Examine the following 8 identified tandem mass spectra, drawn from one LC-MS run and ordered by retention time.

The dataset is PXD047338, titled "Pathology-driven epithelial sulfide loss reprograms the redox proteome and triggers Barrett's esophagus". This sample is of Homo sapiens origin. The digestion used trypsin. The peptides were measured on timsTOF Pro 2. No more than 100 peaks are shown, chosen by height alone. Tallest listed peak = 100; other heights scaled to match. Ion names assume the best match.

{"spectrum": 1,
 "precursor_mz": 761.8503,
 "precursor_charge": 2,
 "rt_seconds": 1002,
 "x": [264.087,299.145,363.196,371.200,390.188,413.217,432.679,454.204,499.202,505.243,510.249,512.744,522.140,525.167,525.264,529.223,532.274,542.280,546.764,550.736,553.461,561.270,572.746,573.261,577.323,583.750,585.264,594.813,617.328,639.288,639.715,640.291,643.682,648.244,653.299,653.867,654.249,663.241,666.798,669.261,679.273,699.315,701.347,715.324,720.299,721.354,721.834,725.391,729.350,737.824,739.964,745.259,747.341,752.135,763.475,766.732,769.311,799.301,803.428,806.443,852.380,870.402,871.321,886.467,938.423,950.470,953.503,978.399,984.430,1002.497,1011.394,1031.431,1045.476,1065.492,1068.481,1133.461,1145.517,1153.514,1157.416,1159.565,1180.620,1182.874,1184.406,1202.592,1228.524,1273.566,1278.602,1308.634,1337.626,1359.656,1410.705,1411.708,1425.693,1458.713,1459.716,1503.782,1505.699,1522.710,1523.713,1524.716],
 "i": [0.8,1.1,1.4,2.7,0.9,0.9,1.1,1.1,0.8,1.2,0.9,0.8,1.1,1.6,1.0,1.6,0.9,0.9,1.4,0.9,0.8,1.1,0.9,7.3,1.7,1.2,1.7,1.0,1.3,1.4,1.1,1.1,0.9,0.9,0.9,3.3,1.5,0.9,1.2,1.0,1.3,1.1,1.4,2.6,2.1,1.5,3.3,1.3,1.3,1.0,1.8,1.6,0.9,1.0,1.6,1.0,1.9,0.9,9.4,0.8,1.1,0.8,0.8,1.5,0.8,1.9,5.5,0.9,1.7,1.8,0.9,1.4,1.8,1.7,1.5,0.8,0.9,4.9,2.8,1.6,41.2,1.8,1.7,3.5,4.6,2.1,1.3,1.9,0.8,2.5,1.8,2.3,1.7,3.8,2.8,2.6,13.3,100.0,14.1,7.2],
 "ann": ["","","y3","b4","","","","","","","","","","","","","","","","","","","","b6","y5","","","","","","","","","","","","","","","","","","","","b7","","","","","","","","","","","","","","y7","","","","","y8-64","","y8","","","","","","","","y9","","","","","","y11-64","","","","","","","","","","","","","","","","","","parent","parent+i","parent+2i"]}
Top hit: GKNASDM(+15.99)PETITSR
ID confidence: strong, 90%

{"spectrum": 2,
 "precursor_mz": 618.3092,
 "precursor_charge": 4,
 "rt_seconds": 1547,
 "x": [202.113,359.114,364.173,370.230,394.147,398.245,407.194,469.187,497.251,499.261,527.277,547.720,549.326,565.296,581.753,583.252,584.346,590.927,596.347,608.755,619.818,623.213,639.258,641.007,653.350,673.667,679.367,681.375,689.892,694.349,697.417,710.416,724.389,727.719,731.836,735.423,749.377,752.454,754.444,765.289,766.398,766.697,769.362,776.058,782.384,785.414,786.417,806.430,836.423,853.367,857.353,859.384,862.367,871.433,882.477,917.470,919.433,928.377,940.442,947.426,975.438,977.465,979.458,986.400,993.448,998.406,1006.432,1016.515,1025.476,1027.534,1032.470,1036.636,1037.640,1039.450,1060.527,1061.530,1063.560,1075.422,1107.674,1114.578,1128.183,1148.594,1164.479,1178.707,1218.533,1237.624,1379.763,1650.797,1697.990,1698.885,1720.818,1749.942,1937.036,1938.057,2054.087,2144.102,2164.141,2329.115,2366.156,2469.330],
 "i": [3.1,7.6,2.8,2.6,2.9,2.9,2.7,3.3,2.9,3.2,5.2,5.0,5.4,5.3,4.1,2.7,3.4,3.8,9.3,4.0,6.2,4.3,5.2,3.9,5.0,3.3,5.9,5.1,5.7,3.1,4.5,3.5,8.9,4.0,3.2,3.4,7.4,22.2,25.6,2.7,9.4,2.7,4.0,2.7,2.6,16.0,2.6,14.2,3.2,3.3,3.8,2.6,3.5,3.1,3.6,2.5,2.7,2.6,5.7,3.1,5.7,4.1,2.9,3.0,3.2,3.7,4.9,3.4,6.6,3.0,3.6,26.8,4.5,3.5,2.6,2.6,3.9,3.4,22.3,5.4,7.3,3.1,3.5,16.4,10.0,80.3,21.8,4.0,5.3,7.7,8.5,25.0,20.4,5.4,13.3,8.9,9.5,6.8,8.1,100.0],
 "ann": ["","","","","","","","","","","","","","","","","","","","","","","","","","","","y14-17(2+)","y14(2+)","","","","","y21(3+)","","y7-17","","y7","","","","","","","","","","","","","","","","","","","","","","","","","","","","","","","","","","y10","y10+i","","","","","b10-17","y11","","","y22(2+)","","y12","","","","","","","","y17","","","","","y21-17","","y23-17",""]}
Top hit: SSDQDSTNKEAEAAGVKPAGVRPR
ID confidence: strong, 90%

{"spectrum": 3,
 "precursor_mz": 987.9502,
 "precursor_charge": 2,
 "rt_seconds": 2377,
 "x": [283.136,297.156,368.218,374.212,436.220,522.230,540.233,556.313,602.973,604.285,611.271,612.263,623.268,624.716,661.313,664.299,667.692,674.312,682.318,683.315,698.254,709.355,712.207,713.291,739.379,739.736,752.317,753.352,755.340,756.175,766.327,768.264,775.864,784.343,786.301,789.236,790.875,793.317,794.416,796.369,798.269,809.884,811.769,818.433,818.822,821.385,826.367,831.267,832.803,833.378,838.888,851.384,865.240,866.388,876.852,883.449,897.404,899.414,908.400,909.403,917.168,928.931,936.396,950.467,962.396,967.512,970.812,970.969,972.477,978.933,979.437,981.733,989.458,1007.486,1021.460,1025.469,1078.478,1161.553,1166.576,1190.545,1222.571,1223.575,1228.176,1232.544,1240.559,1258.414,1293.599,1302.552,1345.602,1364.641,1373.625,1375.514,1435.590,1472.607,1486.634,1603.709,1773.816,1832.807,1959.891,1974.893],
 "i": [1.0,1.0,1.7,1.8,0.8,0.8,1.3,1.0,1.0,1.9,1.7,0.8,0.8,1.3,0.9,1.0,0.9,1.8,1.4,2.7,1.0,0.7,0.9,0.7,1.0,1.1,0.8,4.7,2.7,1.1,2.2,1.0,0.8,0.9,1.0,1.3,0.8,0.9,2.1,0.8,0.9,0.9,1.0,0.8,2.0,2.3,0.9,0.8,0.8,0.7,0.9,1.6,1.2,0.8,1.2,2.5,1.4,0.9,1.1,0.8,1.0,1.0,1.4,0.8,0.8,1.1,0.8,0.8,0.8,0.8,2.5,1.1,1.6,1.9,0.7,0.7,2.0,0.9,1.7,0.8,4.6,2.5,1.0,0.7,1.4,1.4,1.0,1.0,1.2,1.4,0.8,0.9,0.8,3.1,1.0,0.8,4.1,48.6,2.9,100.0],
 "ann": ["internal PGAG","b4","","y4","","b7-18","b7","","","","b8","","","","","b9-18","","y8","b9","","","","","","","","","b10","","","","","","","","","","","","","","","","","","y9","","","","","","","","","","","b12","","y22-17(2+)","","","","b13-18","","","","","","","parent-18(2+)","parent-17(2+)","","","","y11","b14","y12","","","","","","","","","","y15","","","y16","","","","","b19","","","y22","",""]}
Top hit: AAPGAGDAAAGSGAEFAGGDGAAR
ID confidence: strong, 90%

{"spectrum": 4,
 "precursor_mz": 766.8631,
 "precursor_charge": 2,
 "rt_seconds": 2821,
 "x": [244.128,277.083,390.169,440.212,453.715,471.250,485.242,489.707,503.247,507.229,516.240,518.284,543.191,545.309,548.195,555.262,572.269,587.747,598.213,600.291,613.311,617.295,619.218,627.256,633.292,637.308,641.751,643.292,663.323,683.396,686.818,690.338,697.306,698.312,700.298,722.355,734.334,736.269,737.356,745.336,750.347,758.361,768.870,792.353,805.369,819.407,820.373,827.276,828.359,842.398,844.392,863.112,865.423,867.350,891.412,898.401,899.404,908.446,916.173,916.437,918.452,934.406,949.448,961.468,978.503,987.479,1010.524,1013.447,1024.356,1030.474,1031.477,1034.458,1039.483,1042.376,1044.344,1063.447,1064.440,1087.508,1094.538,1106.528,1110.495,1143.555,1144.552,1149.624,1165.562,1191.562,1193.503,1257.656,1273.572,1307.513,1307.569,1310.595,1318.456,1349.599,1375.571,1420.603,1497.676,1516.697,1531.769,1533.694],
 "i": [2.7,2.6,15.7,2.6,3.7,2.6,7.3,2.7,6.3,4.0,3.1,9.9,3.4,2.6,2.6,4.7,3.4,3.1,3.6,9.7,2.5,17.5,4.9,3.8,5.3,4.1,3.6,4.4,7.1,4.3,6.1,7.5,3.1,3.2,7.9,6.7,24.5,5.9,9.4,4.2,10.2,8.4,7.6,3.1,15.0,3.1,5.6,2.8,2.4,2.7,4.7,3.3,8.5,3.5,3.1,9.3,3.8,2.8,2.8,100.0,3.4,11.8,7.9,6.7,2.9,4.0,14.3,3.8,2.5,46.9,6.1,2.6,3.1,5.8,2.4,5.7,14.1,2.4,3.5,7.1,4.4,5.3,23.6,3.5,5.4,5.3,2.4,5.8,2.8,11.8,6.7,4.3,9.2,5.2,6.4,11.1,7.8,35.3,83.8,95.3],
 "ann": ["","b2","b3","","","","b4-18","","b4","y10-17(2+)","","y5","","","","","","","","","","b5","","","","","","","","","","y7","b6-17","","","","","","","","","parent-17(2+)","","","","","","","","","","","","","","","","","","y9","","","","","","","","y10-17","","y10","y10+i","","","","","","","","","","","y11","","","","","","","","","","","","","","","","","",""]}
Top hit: EM(+15.99)ILNPEGDVNSAK
ID confidence: strong, 90%

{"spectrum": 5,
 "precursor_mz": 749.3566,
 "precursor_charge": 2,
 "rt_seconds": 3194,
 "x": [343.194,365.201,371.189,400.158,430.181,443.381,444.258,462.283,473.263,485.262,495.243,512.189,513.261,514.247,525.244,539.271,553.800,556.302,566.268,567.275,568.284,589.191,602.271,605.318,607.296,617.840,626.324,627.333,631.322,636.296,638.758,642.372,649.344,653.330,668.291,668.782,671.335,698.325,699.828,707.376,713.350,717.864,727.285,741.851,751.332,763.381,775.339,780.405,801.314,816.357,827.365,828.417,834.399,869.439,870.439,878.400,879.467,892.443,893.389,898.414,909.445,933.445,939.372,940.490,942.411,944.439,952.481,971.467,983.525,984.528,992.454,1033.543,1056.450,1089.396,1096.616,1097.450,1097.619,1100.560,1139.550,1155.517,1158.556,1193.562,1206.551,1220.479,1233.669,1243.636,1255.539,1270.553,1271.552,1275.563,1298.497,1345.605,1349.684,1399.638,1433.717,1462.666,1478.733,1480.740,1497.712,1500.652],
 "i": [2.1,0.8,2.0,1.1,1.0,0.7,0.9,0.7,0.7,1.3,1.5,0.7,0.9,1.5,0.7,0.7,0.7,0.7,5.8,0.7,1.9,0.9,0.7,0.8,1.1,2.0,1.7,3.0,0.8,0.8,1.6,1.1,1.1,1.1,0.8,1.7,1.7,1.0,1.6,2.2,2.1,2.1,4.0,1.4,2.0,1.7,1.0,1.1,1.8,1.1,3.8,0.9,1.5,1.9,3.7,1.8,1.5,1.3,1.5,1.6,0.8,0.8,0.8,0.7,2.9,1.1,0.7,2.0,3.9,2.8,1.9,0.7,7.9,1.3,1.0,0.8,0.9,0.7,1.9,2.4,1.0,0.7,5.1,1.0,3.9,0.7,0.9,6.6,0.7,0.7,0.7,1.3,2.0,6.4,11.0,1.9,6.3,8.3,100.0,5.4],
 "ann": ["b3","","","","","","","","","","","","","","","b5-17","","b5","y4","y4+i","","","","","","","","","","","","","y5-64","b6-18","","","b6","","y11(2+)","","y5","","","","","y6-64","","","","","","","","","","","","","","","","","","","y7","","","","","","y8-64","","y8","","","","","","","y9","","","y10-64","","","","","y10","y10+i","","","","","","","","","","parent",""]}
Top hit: VKDVNDNFPM(+15.99)FR
ID confidence: strong, 90%

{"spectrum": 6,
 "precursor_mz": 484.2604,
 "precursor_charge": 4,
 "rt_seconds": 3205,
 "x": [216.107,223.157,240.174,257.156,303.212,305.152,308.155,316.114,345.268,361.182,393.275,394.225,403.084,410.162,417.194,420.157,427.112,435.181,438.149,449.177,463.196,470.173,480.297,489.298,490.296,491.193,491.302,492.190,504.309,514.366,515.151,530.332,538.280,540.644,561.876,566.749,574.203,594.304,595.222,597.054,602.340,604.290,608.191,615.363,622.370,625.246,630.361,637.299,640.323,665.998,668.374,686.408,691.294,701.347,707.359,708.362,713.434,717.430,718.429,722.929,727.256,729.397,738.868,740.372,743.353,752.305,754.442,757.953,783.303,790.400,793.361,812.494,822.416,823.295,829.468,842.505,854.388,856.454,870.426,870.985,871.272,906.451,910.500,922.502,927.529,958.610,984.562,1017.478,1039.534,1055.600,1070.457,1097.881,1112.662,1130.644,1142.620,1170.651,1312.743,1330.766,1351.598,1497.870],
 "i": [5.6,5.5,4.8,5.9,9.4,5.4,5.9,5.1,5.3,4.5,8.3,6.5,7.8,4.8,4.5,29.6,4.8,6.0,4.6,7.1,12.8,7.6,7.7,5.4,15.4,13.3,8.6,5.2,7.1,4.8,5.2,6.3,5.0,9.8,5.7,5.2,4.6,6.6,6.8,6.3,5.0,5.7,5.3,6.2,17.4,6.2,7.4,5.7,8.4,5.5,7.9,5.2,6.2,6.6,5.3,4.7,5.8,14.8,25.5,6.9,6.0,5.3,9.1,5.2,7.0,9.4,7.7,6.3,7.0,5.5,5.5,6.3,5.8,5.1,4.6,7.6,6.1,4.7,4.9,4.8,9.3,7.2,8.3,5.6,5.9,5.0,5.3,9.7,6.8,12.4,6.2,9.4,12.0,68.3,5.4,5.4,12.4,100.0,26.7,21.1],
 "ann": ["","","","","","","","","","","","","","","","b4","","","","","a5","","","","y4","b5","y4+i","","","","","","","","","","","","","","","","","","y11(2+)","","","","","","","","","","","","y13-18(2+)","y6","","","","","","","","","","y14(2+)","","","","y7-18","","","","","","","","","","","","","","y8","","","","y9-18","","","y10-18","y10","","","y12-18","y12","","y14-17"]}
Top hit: SQGM(+15.99)ALSLGDKINLSQKK
ID confidence: strong, 90%

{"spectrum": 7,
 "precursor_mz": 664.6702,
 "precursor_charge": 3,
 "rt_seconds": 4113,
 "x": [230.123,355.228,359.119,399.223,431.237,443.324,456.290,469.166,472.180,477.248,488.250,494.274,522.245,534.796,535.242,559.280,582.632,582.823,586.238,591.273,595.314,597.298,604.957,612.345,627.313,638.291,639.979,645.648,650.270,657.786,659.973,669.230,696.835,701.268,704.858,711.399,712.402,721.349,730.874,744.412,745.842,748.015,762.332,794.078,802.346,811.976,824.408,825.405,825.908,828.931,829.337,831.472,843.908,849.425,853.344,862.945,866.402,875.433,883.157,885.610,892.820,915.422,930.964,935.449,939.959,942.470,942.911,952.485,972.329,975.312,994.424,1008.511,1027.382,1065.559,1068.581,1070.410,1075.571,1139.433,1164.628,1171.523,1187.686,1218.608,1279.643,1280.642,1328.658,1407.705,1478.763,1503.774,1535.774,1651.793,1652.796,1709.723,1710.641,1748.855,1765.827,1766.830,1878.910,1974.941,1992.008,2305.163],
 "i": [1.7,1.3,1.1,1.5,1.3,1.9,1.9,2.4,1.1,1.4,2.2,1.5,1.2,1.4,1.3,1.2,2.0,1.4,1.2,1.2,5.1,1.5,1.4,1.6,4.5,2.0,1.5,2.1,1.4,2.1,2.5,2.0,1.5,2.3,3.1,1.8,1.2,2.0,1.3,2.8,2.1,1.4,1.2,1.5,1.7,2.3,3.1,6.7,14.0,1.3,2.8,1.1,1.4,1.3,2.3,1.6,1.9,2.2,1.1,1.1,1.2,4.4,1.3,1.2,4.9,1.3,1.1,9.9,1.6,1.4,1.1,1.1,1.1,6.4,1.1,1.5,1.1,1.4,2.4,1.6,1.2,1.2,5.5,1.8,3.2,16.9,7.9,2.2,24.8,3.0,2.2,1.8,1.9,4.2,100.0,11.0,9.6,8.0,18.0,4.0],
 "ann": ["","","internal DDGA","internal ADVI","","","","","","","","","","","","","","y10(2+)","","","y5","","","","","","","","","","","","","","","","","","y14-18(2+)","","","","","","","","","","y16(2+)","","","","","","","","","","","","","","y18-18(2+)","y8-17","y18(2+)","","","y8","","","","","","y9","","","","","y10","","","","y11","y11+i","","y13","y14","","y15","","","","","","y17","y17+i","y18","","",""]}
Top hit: LLDDGAGADVIKNDGIYSR
ID confidence: very strong, 99%

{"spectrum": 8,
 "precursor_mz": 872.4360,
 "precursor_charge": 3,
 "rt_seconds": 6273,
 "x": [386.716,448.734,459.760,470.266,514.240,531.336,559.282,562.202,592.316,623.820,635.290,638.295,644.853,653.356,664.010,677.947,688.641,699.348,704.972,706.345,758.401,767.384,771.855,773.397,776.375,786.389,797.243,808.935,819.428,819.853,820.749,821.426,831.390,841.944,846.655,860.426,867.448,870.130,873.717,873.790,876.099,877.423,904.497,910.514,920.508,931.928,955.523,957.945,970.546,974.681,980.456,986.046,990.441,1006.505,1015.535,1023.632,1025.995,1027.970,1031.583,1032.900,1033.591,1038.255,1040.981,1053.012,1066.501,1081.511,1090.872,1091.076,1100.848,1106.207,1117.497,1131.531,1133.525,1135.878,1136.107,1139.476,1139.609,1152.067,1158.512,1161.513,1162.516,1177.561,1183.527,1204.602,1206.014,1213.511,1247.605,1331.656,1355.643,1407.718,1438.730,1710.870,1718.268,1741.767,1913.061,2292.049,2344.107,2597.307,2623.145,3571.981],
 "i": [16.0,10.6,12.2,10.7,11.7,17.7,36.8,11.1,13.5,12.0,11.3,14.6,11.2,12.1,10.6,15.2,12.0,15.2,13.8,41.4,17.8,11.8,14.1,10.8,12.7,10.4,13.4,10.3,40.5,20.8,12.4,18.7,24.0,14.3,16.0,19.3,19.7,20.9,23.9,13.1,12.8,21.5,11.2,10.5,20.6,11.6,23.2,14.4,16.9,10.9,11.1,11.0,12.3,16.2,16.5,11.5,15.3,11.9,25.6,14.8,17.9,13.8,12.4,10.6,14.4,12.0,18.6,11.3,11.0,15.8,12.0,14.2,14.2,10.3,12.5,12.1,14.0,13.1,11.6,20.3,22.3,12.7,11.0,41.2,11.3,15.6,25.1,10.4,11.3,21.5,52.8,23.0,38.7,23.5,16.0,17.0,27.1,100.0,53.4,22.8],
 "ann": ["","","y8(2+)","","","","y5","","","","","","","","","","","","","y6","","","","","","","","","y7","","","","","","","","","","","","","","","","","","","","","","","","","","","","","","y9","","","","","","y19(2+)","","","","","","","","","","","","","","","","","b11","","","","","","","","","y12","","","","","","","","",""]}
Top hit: NKLQSYVDAGTPM(+15.99)YLVIFPEGTR
ID confidence: strong, 90%